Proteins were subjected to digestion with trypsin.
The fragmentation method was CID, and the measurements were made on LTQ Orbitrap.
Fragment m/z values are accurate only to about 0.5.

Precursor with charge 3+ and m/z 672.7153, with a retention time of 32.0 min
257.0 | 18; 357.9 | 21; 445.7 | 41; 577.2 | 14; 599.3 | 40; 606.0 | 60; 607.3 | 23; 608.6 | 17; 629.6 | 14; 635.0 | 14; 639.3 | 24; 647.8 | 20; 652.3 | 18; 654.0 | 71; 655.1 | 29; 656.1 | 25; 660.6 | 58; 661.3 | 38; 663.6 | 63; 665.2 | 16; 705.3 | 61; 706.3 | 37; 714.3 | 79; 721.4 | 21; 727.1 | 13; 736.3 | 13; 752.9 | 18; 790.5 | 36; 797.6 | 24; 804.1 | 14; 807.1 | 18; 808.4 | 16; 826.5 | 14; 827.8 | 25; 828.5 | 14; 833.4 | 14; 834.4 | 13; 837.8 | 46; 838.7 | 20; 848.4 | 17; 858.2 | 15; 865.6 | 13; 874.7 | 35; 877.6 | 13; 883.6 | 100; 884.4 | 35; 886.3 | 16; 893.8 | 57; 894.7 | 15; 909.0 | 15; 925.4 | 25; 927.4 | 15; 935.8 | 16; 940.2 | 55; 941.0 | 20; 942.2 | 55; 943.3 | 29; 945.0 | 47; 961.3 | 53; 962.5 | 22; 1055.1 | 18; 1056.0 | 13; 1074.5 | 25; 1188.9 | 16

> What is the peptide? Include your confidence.
HLELLVQQLNNPGDVAKK (0.99)

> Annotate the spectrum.
y2-H2O = 257.0, b5 = 606.0, b6 = 705.3, b6 iso1 = 706.3, y7 = 714.3, b7 = 833.4, y16(2+) = 883.6, b17(2+) = 935.8, y17(2+) = 940.2, y9 = 942.2, y9 iso1 = 943.3, b8 = 961.3, b9 = 1074.5